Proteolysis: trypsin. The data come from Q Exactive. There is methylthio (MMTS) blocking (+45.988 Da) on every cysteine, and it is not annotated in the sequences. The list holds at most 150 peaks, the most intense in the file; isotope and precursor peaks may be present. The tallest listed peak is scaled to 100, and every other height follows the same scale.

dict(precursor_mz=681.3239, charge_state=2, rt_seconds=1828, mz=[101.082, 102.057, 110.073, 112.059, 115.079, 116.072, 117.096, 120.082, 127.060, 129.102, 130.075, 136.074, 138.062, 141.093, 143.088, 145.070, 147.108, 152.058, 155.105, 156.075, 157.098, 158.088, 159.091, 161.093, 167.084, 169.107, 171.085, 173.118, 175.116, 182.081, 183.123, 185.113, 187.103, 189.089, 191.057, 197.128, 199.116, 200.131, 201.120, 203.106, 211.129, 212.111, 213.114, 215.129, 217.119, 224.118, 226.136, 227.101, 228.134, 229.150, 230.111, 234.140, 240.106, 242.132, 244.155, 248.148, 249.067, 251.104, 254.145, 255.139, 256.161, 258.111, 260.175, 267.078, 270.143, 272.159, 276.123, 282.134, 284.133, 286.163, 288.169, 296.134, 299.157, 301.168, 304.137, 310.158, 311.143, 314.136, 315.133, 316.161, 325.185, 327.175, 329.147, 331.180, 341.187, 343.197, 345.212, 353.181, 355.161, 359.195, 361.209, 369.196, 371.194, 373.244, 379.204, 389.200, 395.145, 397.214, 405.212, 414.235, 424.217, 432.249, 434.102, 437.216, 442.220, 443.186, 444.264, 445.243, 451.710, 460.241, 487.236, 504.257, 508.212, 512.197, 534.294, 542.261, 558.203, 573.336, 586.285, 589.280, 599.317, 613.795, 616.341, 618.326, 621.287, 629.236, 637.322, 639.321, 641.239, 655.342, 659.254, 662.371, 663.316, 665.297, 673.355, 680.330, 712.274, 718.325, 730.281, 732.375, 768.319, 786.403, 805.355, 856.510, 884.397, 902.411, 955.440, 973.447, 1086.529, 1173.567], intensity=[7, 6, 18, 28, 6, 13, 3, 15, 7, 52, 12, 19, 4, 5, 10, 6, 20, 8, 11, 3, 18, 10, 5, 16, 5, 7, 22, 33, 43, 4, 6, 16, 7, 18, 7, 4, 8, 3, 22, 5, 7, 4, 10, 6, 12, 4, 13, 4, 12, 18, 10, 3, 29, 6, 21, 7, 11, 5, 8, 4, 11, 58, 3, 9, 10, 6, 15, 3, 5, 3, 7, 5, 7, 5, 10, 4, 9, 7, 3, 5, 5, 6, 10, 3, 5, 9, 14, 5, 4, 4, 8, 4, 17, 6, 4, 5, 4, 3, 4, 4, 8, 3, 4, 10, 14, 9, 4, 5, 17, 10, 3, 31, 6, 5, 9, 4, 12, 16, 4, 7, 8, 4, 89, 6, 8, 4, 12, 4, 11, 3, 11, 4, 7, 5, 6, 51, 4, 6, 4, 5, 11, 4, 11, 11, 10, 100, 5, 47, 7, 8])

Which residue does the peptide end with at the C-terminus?
K (lysine).

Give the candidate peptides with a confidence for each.
TSSIAPSEEDTPK [0.99]

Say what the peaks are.
902.41 → b9
258.11 → b3-18
129.10 → y1-18
973.45 → y9
189.09 → b2
371.19 → b4-18
451.71 → y8^2+
161.09 → a2
276.12 → b3
345.21 → y3
558.20 → int PSEED
805.36 → y7
659.25 → int PSEEDT
884.40 → b9-18
460.24 → b5
1173.57 → y11
361.21 → a4
589.28 → y5
1086.53 → y10
314.14 → int PSE
272.16 → int SIA
718.33 → y6
389.20 → b4
955.44 → y9-18
359.20 → int SSIA
487.24 → y9^2+
432.25 → a5

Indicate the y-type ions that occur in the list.
y3, y5, y6, y7, y8, y9, y10 and y11.